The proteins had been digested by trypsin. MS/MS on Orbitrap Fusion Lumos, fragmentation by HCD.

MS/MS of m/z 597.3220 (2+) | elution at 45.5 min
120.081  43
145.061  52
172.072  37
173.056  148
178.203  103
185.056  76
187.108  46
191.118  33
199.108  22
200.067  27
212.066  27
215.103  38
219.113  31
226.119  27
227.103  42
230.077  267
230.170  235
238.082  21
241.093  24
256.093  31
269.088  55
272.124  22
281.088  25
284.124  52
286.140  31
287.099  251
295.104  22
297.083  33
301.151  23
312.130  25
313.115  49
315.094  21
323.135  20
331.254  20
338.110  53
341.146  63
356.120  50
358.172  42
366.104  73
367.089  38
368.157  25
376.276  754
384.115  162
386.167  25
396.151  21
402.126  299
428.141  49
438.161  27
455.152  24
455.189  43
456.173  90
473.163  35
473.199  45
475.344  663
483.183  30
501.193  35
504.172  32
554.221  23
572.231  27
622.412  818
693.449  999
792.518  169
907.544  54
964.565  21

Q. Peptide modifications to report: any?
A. Yes, it carries a TMT 6/10/11-plex tag on K10.

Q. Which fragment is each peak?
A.
376.276,y1 +K[TMT6plex]
475.344,y2 +V
622.412,y3 +F
693.449,y4 +A
792.518,y5 +V
907.544,y6 +D
964.565,y7 +G
173.056,b2 +DG
230.077,b3 +G
287.099,b4 +G
402.126,b5 +D
501.193,b6 +V
572.231,b7 +A
212.066,b3-H2O
269.088,b4-H2O
384.115,b5-H2O
483.183,b6-H2O
554.221,b7-H2O
145.061,a2
473.199,a6
172.072,internal GGG
187.108,internal DV-CO
191.118,internal AF-CO
215.103,internal DV
219.113,internal AF
272.124,internal GDV
286.140,internal DVA
120.081,immonium F
230.170,tag ion

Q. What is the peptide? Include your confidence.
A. DGGGDVAFVK[TMT6plex] (prob. 0.99)

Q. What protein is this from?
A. Serotransferrin (Tf, Q921I1), residues 216 to 225; the same sequence is also encoded elsewhere (other genes: 1).

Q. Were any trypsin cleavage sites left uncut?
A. Zero missed sites.

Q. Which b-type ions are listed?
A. b2, b3, b4, b5, b6 and b7.

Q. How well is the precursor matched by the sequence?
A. Using the theoretical m/z of 597.3218, one obtains an error of +0.3 ppm.